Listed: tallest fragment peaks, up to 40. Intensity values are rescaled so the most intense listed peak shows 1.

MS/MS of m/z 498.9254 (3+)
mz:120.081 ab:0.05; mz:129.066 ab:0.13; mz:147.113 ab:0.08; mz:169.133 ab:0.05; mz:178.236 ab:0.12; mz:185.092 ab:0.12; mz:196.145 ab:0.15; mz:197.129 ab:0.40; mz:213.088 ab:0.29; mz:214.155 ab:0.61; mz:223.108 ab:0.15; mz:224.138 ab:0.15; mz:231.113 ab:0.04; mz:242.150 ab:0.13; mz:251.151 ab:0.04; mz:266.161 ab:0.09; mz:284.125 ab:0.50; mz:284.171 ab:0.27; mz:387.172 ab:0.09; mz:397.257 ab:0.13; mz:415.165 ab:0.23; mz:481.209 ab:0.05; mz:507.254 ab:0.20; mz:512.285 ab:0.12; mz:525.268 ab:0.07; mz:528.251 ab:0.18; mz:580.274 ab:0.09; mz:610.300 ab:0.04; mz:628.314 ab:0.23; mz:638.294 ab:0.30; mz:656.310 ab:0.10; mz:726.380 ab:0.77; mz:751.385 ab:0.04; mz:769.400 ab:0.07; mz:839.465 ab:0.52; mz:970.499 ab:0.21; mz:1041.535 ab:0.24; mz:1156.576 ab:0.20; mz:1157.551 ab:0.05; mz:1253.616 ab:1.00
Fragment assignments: 147.11 is y(1), 284.17 is y(2), 397.26 is y(3), 512.29 is y(4), 726.38 is y(6), 839.47 is y(7), 970.50 is y(8), 1041.54 is y(9), 1156.58 is y(10), 1253.62 is y(11), 242.15 is b(2), 525.27 is b(5), 656.31 is b(6), 769.40 is b(7), 266.16 is y(2)-H2O, 224.14 is b(2)-H2O, 507.25 is b(5)-H2O, 638.29 is b(6)-H2O, 751.39 is b(7)-H2O, 214.16 is a(2), 628.31 is a(6), 185.09 is int(PD-CO), 213.09 is int(PD), 251.15 is int(LH), 284.13 is int(PDA), 415.17 is int(PDAM), 481.21 is int(DDLH), 528.25 is int(PDAML)
Putative IDs:
- QIPDAMLVDDLHK (confidence 75%)
- QIPDAMLVDDIHK (confidence 25%)
I/L variants: identical fragment masses.
Measured neutral mass: 1493.754 Da

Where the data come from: The study covers Spodoptera frugiperda and Trichoplusia ni. The sample: strain: High Five; material: cells; extract: tryptic peptides, high pH reversed-phase prefractionated; method: MaxQuant Andromeda peak list, HCD FTMS. The digestion used trypsin. Charge deconvolution was applied to those fragments whose charge was readable.